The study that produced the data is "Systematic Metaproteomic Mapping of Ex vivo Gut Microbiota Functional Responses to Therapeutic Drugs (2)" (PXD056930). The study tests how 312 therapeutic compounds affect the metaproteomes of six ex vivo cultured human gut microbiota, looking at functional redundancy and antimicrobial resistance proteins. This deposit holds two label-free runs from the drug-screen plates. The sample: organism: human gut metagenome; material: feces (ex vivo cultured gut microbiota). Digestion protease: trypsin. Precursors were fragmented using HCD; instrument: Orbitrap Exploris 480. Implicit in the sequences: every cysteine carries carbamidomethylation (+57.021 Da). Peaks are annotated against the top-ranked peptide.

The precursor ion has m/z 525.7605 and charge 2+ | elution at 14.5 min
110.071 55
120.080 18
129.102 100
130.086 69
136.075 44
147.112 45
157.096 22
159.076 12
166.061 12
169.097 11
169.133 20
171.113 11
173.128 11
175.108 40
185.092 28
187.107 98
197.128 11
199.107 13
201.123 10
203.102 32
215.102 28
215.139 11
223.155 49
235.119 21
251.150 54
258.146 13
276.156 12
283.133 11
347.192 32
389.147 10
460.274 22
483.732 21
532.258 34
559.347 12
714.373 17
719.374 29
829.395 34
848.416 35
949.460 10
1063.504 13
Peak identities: y(1) = 147.112, y(2) = 276.156, y(3) = 347.192, y(4) = 460.274, y(5) = 559.347, y(6) = 719.374, y(7) = 848.416, y(8) = 949.460, b(2) = 203.102, y(1)-H2O = 129.102, y(1)-NH3 = 130.086, y(2)-H2O = 258.146, b(2)-H2O = 185.092, a(2) = 175.108, internal ECV = 389.147
ID: TTECVIAEK 0.99
Modifications: only the fixed ones; Calculated monoisotopic mass: 1049.5063 Da; Cleavages seen: 8 of 8; Precursor neutral mass: 1049.506 Da; Termini: one end was not made by the enzyme